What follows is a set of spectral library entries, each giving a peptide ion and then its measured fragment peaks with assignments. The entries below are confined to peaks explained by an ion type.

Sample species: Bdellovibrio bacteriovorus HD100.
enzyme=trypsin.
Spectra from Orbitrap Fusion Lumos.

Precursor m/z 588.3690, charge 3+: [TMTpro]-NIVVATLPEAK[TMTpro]
298.140/13 <internal PEA>
305.214/12 <tag ion>
374.730/18 <y4++>
419.258/10 <b1+>
451.320/100 <y1+>
522.356/21 <y2+>
532.341/36 <b2+>
631.409/50 <b3+>
651.395/10 <y3+>
730.479/15 <b4+>
748.451/44 <y4+>
801.515/9 <b5+>
884.550/17 <b6-H2O+>
Confidence in the match: 99%